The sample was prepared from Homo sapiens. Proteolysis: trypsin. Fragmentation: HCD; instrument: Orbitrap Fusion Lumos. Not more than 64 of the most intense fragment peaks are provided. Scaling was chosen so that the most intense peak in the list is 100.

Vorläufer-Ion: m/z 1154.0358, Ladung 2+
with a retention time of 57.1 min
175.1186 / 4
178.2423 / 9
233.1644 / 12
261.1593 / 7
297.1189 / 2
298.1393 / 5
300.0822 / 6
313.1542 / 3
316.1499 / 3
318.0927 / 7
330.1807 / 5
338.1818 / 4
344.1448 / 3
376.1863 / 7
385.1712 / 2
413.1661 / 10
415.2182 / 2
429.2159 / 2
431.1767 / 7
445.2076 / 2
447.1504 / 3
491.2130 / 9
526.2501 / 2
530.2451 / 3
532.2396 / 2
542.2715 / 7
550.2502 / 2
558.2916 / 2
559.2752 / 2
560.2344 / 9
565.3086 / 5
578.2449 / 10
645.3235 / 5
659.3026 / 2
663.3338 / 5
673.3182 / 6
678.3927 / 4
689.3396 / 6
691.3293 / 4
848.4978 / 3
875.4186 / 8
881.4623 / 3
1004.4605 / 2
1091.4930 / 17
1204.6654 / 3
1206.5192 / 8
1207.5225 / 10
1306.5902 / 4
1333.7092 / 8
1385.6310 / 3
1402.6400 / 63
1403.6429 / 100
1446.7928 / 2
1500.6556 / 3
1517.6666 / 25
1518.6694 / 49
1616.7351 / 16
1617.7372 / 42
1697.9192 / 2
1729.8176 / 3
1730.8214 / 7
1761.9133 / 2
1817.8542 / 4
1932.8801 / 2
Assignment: FLN[Deamidated]DSIVDPVDSEWFGFYR, 99%
Mass error: +1.7 ppm | Explained intensity: 65% | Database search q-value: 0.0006 | Organism: Homo sapiens | Residues whose order the peaks leave open: F1-L2, P9-V10, G16-F17
Labelled peaks: {"175.1186": "y1", "233.1644": "a2", "261.1593": "b2", "298.1393": "int. DSI-H2O", "300.0822": "int. N[Deamidated]DS-H2O", "316.1499": "int. DSI", "318.0927": "int. N[Deamidated]DS", "338.1818": "y2", "344.1448": "int. LN[Deamidated]D", "376.1863": "b3", "415.2182": "int. DSIV", "431.1767": "int. LN[Deamidated]DS", "491.2130": "b4", "542.2715": "y4", "550.2502": "a5", "560.2344": "b5-H2O", "578.2449": "b5", "663.3338": "a6", "673.3182": "b6-H2O", "689.3396": "y5", "691.3293": "b6", "875.4186": "y6", "1004.4605": "y7", "1091.4930": "y8", "1206.5192": "y9", "1207.5225": "y9 isotope", "1402.6400": "y11", "1403.6429": "y11 isotope", "1517.6666": "y12", "1616.7351": "y13", "1729.8176": "y14"}